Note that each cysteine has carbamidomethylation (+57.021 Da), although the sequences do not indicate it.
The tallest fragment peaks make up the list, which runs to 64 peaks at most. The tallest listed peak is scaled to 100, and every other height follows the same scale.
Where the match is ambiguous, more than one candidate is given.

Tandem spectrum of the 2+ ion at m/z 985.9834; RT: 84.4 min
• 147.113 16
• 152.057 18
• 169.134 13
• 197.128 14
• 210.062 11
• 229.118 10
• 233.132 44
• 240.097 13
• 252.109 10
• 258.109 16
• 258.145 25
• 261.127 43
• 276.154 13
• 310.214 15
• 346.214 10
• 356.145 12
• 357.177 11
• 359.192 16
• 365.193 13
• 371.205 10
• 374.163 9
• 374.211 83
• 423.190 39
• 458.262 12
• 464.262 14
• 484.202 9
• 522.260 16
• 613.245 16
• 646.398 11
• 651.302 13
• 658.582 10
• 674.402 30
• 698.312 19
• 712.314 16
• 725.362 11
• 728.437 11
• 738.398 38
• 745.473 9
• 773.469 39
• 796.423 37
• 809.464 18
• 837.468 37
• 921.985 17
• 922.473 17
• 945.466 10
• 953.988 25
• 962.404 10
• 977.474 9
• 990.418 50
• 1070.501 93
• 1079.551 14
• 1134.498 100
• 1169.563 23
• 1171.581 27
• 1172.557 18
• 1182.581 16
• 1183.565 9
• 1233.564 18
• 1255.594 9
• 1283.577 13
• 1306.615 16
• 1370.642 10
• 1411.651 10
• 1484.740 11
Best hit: M(+15.99)LILNHVPEEQEVM(+15.99)EK, confident
Modified residues: oxidation on M1 and oxidation on M14; Calculated mass: 1969.9489 Da; Mass error: +1.7 ppm; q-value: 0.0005; Stretches of unproven order: M1-L2, L4-N5, P8-Q11
Matched peaks: y9 = 1134.498; y9-CH4SO = 1070.501; b3 = 374.211; a2 = 233.132; b2 = 261.127; y3 = 423.190; b7-CH4SO = 773.469; b6 = 738.398; b7 = 837.468; b6-CH4SO = 674.402; prec-CH4SO++ = 953.988; y2-H2O = 258.145; y10-CH4SO = 1169.563; y10 = 1233.564; y1 = 147.113; y4 = 522.260; y3-CH4SO = 359.192; int PEEQEV = 712.314; int PEEQE = 613.245; b3-CH4SO = 310.214; b2-CH4SO = 197.128; int LNHV = 464.262; int LNH = 365.193; y5 = 651.302; y2 = 276.154; int PEE = 356.145; y4-CH4SO = 458.262; int QEV = 357.177; b12++ = 725.362; y11 = 1370.642; a3 = 346.214; prec-NH3++ = 977.474; int PEEQ = 484.202

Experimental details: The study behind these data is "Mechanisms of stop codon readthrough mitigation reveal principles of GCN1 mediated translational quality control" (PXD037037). Species listed for the study: Caenorhabditis elegans and Homo sapiens. Protease: trypsin. The fragmentation method was HCD, and the measurements were made on Q Exactive HF.